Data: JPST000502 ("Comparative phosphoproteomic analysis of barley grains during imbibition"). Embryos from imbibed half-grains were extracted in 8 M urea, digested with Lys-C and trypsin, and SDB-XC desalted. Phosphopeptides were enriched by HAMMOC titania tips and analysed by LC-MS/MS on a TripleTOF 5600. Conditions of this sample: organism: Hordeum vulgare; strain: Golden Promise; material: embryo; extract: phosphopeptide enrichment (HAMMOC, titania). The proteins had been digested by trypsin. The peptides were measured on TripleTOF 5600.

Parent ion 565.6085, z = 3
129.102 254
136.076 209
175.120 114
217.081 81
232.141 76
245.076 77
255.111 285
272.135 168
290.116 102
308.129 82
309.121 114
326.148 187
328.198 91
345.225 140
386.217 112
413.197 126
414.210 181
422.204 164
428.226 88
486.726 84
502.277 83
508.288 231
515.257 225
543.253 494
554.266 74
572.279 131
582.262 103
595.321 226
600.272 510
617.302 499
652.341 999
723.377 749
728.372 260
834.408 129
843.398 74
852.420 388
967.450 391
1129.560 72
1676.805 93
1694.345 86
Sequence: DRAAEGKDEAGSYLGR, 99%
Formula: C69H111N23O27; Matched intensity: 83%; Bonds covered: 13 of 15; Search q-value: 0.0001; Neutral mass: 1693.804 Da
What each peak is: 175.120 y1; 232.141 y2; 345.225 y3; 508.288 y4; 595.321 y5; 652.341 y6; 723.377 y7; 852.420 y8; 967.450 y9; 272.135 b2; 414.210 b4; 543.253 b5; 600.272 b6; 728.372 b7; 843.398 b8; 422.204 b8^2+; 486.726 b9^2+; 328.198 y3-NH3; 834.408 y8-H2O; 255.111 b2-NH3; 326.148 b3-NH3; 582.262 b6-H2O; 413.197 b8-H2O^2+; 386.217 a4; 515.257 a5; 572.279 a6; 217.081 internal-DE-CO; 245.076 internal-DE; 428.226 internal-RAAE; 136.076 imm. Y